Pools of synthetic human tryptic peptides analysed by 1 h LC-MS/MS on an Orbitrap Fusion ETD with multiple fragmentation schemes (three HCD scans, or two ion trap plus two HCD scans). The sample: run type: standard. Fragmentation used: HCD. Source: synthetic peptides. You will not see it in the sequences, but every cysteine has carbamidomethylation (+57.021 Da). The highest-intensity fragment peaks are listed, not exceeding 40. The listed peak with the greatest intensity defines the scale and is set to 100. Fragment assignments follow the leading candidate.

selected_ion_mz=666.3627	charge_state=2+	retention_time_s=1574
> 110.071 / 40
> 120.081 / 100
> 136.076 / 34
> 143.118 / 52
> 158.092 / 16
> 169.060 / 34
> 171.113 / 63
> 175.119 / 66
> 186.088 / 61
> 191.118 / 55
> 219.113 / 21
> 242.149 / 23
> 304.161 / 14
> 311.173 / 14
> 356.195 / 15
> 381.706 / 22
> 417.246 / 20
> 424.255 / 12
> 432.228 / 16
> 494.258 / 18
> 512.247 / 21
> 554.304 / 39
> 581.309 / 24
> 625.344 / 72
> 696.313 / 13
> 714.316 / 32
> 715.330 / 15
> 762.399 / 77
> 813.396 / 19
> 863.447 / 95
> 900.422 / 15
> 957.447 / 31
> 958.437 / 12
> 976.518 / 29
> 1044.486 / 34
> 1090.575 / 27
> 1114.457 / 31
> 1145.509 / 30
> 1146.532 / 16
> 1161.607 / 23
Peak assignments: 863.447 is y7, 762.399 is y6, 625.344 is y5, 175.119 is y1, 171.113 is b2, 186.088 is internal AN, 143.118 is a2, 110.071 is Imm-H, 554.304 is y4, 1090.575 is y9, 581.309 is y10^2+, 1161.607 is y10, 242.149 is b3, 381.706 is y6^2+, 417.246 is y3, 432.228 is y7^2+, 158.092 is y1-NH3, 356.195 is b4, 304.161 is y2
Possible sequences:
1) GLANLTHAHLER 99%
PTMs: none | Chemical formula: C57H94N20O17 | Calculated mass: 1330.7106 Da | Matched intensity: 57% | Bond coverage: 10 of 11 | Neutral mass: 1330.711 Da | Order taken from the database: G1-L2